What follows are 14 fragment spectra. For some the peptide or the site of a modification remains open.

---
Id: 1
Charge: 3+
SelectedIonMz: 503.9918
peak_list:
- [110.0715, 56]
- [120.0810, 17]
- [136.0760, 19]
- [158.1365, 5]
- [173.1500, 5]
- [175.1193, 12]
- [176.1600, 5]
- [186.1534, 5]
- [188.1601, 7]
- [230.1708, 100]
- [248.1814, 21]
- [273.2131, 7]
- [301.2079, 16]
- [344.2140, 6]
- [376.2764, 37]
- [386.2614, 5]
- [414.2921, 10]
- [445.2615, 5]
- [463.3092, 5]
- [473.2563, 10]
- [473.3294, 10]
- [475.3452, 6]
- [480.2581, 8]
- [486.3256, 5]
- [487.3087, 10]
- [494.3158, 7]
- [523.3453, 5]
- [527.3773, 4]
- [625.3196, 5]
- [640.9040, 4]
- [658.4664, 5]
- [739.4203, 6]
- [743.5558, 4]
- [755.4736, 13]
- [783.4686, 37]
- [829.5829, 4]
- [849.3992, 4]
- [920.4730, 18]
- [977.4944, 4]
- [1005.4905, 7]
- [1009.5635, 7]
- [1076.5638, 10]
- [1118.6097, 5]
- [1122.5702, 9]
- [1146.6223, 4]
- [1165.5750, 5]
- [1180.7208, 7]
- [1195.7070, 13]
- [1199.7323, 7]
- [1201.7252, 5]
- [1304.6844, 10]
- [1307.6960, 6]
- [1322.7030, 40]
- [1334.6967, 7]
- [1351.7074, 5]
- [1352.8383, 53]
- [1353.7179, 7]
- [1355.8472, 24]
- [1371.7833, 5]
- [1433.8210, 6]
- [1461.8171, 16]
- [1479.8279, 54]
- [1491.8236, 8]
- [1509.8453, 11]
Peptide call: [TMT6plex]-AK[TMT6plex]LSEFK[TMT6plex]
Confidence in the match: highly likely
Labelled peaks: y1 376.28 | y2 523.35 | y4 739.42 | b1 301.21 | b2 658.47 | b5²⁺ 494.32 | a1 273.21 | a3 743.56 | immonium F 120.08 | tag ion 230.17

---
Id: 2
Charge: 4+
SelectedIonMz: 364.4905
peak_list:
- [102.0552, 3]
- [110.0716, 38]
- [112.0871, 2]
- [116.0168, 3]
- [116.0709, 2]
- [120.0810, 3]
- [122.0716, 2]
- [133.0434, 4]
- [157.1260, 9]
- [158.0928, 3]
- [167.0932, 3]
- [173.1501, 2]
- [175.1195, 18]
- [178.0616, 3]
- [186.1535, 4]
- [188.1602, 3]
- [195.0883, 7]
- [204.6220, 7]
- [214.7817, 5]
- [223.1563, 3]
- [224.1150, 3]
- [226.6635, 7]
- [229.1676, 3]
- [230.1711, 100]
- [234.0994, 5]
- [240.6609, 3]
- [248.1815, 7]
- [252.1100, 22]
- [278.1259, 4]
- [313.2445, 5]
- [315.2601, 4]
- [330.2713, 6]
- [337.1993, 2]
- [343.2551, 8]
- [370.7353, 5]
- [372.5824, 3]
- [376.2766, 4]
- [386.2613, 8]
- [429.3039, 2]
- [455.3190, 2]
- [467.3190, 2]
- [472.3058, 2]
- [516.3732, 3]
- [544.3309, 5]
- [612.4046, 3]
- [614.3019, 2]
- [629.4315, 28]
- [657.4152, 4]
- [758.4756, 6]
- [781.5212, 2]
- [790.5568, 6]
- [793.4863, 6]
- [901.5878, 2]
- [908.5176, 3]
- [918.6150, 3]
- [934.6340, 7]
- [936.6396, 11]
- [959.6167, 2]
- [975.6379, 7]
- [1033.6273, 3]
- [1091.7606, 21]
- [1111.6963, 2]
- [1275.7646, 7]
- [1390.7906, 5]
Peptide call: [TMT6plex]-IHGQGK[TMT6plex]K[TMT6plex]
Confidence in the match: almost certain
Labelled peaks: y1 376.28 | y3 790.56 | y4 918.62 | y5 975.64 | b1 343.26 | b2²⁺ 240.66 | y4-NH3 901.59 | a1 315.26 | immonium H 110.07 | tag ion 230.17

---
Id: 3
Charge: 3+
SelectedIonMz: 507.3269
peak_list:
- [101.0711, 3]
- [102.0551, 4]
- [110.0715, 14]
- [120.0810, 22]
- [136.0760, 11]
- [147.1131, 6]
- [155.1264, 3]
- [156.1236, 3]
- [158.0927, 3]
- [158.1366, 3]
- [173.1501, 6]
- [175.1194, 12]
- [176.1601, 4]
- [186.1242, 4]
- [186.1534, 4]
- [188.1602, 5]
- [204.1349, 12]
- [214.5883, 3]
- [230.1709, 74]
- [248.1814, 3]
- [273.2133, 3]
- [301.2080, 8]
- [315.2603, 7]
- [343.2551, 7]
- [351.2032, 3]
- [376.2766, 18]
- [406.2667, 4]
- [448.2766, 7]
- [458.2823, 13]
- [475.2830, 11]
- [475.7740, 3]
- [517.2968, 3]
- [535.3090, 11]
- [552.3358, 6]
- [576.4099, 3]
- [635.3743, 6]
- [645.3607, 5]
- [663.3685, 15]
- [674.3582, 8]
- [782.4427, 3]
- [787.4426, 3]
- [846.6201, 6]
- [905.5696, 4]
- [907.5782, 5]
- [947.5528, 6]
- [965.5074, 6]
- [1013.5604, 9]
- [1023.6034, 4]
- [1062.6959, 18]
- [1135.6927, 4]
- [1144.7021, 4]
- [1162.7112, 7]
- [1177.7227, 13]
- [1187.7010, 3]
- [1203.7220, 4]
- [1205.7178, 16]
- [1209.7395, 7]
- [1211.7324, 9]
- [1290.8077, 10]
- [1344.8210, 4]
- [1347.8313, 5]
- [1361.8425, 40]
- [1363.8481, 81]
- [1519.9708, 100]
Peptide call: [TMT6plex]-IDSEIK[TMT6plex]K[TMT6plex]
Confidence in the match: more likely than not
Other candidates: [TMT6plex]-LDSEIK[TMT6plex]K[TMT6plex] (less likely)
The sequence fits with Ile and with Leu.
Labelled peaks (best match): y1 376.28 | y3 846.62 | y5 1062.70 | y6 1177.72 | b1 343.26 | b2 458.28 | b4 674.36 | b5 787.44 | b6 1144.70 | a1 315.26 | precursor 1519.97 | immonium E 102.06 | tag ion 230.17

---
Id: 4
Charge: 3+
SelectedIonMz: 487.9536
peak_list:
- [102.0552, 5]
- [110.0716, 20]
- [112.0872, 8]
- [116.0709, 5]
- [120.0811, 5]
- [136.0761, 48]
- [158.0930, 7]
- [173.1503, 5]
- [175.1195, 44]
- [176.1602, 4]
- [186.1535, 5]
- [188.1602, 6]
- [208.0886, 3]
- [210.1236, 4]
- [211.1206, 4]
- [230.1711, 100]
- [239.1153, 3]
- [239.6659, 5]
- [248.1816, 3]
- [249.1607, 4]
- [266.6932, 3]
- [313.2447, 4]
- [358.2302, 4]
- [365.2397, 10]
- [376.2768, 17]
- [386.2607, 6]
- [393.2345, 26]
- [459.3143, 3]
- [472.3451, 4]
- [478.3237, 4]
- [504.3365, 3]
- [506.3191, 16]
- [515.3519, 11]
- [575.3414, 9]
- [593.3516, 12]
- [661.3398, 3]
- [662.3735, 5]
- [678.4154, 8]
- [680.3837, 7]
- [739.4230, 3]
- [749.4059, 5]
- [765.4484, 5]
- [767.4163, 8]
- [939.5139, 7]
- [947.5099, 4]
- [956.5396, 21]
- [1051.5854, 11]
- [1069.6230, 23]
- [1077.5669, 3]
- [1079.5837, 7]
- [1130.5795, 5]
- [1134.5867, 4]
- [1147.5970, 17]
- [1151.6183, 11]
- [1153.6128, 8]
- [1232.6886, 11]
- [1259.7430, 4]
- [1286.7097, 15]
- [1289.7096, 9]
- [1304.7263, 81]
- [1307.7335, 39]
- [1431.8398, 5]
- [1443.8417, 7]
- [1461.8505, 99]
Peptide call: [TMT6plex]-YISSSYK[TMT6plex]R
Confidence in the match: almost certain
Labelled peaks: y1 175.12 | y2²⁺ 266.69 | y6 956.54 | y7 1069.62 | b1 393.23 | b2 506.32 | b3 593.35 | b4 680.38 | b5 767.42 | y1-NH3 158.09 | y2-NH3 515.35 | y3-NH3 678.42 | y4-NH3 765.45 | y6-NH3 939.51 | b3-H2O 575.34 | b4-H2O 662.37 | b5-H2O 749.41 | a1 365.24 | a2 478.32 | a5 739.42 | precursor 1461.85 | immonium R-NH3 112.09 | immonium Y 136.08 | tag ion 230.17

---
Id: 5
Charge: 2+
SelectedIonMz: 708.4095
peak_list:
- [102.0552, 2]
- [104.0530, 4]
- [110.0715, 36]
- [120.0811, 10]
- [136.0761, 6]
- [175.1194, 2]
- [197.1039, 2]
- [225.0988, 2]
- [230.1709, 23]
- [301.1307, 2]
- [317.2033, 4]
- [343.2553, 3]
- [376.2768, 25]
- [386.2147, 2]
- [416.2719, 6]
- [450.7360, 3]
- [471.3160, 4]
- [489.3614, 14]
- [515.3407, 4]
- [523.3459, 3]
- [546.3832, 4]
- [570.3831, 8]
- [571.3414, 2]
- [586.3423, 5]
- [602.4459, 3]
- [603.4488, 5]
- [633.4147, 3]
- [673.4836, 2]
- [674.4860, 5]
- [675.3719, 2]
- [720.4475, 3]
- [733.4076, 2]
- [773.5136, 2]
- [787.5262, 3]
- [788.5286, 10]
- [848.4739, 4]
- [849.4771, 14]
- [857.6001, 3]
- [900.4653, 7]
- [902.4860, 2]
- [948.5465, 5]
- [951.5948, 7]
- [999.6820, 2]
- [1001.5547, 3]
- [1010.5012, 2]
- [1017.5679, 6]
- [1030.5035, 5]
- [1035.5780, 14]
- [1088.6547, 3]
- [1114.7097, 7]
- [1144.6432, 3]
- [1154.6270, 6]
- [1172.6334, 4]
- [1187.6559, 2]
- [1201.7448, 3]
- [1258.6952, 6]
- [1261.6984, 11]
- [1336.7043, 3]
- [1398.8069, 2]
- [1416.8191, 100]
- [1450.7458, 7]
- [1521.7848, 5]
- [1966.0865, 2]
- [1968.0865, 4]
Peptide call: [TMT6plex]-SVVC[Carbamidomethyl]AFFK[TMT6plex]
Confidence in the match: highly likely
Labelled peaks: y1 376.28 | y2 523.35 | b1 317.20 | b2 416.27 | b3 515.34 | b4 675.37 | immonium F 120.08 | tag ion 230.17

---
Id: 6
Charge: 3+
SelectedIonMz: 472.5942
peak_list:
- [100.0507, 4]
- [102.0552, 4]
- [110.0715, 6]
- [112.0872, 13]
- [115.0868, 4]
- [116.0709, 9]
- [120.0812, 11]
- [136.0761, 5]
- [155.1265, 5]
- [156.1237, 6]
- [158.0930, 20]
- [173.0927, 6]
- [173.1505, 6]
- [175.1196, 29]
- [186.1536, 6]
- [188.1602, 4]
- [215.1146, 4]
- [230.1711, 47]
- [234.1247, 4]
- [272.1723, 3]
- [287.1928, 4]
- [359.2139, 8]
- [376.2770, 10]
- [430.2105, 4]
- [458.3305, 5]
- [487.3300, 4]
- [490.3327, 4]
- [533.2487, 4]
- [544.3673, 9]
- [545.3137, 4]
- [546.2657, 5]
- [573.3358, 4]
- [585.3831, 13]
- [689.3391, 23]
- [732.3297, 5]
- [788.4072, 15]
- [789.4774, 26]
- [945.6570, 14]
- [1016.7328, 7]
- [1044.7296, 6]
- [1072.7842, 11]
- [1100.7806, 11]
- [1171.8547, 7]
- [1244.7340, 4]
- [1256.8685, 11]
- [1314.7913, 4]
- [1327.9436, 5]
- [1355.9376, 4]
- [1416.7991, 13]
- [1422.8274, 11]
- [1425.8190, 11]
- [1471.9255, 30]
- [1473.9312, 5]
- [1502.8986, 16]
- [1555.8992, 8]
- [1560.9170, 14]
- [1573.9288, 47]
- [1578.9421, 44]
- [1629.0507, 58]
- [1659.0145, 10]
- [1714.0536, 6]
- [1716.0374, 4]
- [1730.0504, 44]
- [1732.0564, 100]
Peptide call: [TMT6plex]-EILVADEQNR
Confidence in the match: highly likely
Labelled peaks: y1 175.12 | y4 546.27 | y6 732.33 | b1 359.21 | b3 585.38 | y1-NH3 158.09 | immonium E 102.06 | immonium R-NH3 112.09 | tag ion 230.17

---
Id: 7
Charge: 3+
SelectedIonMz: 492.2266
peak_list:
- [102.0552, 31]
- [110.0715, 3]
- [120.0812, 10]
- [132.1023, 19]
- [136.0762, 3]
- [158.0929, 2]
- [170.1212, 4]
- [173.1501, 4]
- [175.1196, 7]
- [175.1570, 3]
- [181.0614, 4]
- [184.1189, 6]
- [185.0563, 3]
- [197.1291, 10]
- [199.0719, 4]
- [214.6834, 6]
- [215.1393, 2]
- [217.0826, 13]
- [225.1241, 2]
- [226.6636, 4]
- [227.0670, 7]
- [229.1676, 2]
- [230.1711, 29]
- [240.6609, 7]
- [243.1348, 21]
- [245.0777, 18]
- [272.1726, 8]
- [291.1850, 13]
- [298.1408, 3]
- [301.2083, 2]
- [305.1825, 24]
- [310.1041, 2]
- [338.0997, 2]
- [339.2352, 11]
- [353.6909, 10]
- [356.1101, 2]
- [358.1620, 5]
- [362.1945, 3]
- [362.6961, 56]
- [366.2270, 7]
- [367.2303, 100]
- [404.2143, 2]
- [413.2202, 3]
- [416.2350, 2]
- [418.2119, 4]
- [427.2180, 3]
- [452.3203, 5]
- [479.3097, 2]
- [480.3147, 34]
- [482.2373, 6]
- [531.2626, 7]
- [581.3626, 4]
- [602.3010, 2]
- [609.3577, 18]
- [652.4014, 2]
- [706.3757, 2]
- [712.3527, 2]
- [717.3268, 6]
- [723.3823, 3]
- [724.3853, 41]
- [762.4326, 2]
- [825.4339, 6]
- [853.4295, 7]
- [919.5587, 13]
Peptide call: [TMT6plex]-ADDADEFGYSR
Confidence in the match: highly likely
Labelled peaks: y1 175.12 | y4 482.24 | b1 301.21 | b2 416.24 | b3 531.26 | b4 602.30 | b5 717.33 | y1-NH3 158.09 | immonium E 102.06 | immonium F 120.08 | immonium Y 136.08 | tag ion 230.17

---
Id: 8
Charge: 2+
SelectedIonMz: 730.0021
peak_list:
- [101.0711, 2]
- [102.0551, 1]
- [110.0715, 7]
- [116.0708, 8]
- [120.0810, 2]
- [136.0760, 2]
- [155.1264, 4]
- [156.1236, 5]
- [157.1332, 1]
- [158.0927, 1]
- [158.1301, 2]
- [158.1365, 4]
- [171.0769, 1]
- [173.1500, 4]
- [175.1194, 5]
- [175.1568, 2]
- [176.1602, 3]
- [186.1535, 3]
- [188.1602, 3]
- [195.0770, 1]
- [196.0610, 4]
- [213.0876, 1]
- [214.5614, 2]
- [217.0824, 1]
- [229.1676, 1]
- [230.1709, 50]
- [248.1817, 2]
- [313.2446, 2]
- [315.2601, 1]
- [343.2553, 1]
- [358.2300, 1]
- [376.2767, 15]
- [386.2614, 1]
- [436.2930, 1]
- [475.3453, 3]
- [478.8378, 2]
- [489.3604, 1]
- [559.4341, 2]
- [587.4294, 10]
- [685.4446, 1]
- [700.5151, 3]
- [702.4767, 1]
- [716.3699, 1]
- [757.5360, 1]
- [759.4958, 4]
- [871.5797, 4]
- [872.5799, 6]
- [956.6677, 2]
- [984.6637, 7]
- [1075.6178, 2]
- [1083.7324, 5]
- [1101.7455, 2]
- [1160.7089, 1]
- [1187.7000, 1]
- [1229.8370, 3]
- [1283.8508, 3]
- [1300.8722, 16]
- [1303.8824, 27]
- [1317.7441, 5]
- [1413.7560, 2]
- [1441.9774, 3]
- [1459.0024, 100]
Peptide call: [TMT6plex]-K[TMT6plex]LGNLVK[TMT6plex]
Confidence in the match: almost certain
Labelled peaks: y1 376.28 | y2 475.35 | y4 702.48 | y5 759.50 | y6 872.58 | b1 587.43 | b2 700.52 | b3 757.54 | b4 871.58 | b4²⁺ 436.29 | b5 984.66 | b6 1083.73 | y4-NH3 685.44 | a1 559.43 | a5 956.67 | precursor 1459.00 | tag ion 230.17

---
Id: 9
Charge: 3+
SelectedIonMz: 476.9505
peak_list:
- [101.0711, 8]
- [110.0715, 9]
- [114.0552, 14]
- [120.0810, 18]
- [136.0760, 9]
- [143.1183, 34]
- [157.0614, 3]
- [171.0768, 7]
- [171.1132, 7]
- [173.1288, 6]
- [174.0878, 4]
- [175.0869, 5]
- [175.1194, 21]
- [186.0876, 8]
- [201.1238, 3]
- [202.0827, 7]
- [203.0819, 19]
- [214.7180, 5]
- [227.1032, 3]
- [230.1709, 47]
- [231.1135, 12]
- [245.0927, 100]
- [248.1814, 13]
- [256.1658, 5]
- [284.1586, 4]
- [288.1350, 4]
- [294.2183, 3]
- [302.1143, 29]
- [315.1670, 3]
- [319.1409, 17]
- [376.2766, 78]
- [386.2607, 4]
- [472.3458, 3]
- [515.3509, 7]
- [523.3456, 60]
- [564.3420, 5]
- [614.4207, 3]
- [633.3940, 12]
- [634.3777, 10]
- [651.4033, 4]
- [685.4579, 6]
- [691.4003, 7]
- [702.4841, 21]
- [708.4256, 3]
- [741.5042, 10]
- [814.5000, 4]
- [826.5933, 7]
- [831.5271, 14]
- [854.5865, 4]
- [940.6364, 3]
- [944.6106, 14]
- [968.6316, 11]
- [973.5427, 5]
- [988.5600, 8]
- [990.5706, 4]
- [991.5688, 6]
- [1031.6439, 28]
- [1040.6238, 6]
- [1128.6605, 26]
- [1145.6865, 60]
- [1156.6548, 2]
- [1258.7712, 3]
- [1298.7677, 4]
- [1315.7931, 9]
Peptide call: [Acetyl]-AGLNSLEAVK[TMT6plex]R
Confidence in the match: almost certain
Labelled peaks: y1 175.12 | y4 702.48 | y5 831.53 | y6 944.61 | y7 1031.64 | y8 1145.69 | y9 1258.77 | y10 1315.79 | b1 114.06 | b2 171.08 | b3 284.16 | y2-NH3 515.35 | y3-NH3 614.42 | y4-NH3 685.46 | y5-NH3 814.50 | y8-NH3 1128.66 | y8-H2O²⁺ 564.34 | y10-NH3 1298.77 | a3 256.17 | int(LNS) 315.17 | tag ion 230.17

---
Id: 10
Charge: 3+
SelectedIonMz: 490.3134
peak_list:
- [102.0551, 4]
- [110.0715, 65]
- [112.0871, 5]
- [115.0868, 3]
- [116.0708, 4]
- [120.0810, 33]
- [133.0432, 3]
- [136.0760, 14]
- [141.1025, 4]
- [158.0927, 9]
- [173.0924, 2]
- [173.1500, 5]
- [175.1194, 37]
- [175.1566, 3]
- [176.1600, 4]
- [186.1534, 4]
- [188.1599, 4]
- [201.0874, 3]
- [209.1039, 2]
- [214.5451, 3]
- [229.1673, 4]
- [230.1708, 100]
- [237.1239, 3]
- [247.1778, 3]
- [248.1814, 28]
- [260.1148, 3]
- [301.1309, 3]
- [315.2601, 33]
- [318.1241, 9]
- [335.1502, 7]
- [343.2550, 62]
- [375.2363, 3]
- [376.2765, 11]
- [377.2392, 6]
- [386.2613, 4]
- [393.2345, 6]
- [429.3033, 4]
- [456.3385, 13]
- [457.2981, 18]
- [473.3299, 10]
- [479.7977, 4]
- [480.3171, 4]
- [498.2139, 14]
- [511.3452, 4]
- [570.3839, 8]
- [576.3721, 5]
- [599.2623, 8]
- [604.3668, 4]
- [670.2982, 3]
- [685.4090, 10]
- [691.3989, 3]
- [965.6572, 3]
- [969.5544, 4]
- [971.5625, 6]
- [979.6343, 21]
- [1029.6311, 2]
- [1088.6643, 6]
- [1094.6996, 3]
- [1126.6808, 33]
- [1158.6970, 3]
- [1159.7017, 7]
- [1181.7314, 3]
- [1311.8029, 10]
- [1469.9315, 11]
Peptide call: [TMT6plex]-IPAPK[TMT6plex]ESLR
Confidence in the match: almost certain
Labelled peaks: y1 175.12 | y3 375.24 | y6²⁺ 479.80 | y7 1029.63 | y8 1126.68 | b1 343.26 | b3 511.35 | b5 965.66 | b6 1094.70 | b7 1181.73 | y1-NH3 158.09 | a1 315.26 | immonium E 102.06 | immonium R-NH3 112.09 | tag ion 230.17

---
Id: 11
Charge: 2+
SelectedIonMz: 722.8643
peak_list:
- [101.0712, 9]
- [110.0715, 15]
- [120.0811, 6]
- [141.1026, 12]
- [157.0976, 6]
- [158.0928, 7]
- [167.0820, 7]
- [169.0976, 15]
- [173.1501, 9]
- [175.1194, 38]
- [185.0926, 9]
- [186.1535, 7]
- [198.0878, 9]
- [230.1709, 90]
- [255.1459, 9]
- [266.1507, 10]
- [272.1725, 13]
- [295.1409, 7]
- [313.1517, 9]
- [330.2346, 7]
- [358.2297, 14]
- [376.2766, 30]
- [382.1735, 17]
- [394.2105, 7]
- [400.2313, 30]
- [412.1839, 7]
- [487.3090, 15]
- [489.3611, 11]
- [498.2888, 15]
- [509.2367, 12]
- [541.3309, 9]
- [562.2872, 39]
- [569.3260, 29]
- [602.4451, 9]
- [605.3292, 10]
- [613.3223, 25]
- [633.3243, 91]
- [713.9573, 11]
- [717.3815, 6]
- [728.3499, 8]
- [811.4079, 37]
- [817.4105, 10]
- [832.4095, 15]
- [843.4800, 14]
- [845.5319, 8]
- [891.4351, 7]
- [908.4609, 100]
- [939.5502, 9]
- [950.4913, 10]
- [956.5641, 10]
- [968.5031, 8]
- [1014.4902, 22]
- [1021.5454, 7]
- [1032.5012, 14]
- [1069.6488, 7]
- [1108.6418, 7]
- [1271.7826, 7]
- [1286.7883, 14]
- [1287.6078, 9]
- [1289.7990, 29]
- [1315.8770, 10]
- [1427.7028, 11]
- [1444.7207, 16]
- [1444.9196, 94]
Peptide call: [TMT6plex]-QMLDDFGPHR
Confidence in the match: highly likely
Labelled peaks: y1 175.12 | y5 613.32 | y6 728.35 | b1 358.23 | b4 717.38 | b5 832.41 | y1-NH3 158.09 | a1 330.23 | precursor 1444.72 | immonium Q 101.07 | immonium H 110.07 | immonium F 120.08 | tag ion 230.17

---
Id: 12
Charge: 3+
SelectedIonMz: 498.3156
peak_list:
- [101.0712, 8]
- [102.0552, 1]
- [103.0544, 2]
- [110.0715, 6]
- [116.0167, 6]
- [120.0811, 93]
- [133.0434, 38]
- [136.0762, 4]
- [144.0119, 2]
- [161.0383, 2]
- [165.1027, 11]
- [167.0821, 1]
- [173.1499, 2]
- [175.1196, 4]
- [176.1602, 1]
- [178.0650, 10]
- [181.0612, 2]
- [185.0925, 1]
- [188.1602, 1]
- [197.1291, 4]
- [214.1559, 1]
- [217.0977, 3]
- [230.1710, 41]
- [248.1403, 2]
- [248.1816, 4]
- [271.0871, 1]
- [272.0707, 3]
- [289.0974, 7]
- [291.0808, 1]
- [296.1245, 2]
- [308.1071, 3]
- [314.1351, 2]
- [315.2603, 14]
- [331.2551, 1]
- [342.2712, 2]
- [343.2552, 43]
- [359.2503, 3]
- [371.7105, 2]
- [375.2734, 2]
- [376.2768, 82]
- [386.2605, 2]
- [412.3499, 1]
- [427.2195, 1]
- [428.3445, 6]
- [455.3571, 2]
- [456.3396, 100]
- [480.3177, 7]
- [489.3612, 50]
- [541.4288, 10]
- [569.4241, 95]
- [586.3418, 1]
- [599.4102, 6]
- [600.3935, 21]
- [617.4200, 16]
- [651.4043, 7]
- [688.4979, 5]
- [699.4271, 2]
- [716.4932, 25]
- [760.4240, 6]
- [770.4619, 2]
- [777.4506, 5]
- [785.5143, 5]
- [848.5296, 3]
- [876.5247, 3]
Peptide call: [TMT6plex]-ILIFC[Carbamidomethyl]QLK[TMT6plex]
Confidence in the match: almost certain
Labelled peaks: y1 376.28 | y2 489.36 | y3 617.42 | y4 777.45 | b1 343.26 | b2 456.34 | b3 569.42 | b4 716.49 | b5 876.52 | y1-NH3 359.25 | y3-H2O 599.41 | y3-NH3 600.39 | y4-NH3 760.42 | a1 315.26 | a2 428.34 | a3 541.43 | a4 688.50 | a5 848.53 | int(C[Carbamidomethyl]Q) 289.10 | int(FC[Carbamidomethyl]) 308.11 | immonium Q 101.07 | immonium F 120.08 | immonium C(cam) 133.04 | tag ion 230.17

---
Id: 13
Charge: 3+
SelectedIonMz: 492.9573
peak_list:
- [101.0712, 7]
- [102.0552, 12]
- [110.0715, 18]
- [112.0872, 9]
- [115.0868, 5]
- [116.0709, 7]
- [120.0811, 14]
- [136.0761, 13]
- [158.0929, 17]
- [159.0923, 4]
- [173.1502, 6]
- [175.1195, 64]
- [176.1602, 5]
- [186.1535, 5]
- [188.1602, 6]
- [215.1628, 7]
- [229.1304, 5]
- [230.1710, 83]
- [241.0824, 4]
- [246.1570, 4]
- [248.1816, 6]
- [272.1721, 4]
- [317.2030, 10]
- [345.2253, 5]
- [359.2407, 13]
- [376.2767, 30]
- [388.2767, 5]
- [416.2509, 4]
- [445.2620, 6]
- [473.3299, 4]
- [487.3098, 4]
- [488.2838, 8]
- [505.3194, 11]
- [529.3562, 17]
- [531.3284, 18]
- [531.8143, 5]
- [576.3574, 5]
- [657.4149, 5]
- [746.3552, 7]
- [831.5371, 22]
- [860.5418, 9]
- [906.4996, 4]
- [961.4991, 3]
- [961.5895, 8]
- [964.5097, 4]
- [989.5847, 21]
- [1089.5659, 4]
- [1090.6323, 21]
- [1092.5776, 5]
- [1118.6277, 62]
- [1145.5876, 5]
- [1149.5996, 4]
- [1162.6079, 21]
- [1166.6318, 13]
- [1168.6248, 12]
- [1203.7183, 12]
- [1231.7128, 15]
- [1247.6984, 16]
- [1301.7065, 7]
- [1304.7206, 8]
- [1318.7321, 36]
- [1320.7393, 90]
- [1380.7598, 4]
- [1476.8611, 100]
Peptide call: [TMT6plex]-WSK[TMT6plex]EELAR
Confidence in the match: almost certain
Labelled peaks: y1 175.12 | y2 246.16 | y3 359.24 | y4 488.28 | b1 416.25 | b3 860.54 | b4 989.58 | b5 1118.63 | b6 1231.71 | y1-NH3 158.09 | y2-NH3 229.13 | a4 961.59 | a5 1090.63 | a6 1203.72 | precursor 1476.86 | immonium E 102.06 | immonium R-NH3 112.09 | immonium W 159.09 | tag ion 230.17

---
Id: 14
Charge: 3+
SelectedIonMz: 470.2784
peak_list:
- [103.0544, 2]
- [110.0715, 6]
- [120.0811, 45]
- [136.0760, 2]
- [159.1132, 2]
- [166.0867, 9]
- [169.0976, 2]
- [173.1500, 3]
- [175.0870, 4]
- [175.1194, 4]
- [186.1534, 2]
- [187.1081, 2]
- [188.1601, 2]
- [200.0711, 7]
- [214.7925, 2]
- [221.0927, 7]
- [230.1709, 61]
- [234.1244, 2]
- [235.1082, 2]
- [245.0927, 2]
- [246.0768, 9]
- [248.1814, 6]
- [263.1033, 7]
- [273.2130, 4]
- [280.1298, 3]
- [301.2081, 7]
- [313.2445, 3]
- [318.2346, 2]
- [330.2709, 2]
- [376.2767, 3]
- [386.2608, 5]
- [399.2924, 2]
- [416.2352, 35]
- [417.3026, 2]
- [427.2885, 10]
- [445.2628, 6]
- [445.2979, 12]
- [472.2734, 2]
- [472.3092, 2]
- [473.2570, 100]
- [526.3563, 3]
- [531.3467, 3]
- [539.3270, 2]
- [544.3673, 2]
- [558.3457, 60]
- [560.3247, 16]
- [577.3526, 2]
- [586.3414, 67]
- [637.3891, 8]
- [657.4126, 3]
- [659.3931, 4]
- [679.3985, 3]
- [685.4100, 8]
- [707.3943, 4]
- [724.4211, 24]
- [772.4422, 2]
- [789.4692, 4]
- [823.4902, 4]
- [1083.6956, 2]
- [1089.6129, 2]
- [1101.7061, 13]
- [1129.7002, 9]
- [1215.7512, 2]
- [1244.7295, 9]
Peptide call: [TMT6plex]-ADGIVSK[TMT6plex]NF
Confidence in the match: almost certain
Labelled peaks: y1 166.09 | y2 280.13 | y3 637.39 | y4 724.42 | y5 823.49 | b1 301.21 | b2 416.24 | b3 473.26 | b4 586.34 | b5 685.41 | b6 772.44 | b7 1129.70 | y2-NH3 263.10 | y4-NH3 707.39 | a1 273.21 | a3 445.26 | a4 558.35 | a5 657.41 | a7 1101.71 | int(VS-CO) 159.11 | int(VS-H2O) 169.10 | int(VS) 187.11 | int(SK[TMT6plex]-CO) 417.30 | int(SK[TMT6plex]-H2O) 427.29 | int(SK[TMT6plex]) 445.30 | int(K[TMT6plex]N) 472.31 | int(VSK[TMT6plex]-H2O) 526.36 | int(VSK[TMT6plex]) 544.37 | immonium F 120.08 | tag ion 230.17

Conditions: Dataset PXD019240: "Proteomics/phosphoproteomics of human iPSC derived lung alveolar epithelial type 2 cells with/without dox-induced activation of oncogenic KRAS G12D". The sample was taken from Homo sapiens. For digestion, trypsin was used. Which instrument? Q Exactive HF-X. Processing: isotope clusters collapsed and converted to charge 1; other peaks left as measured.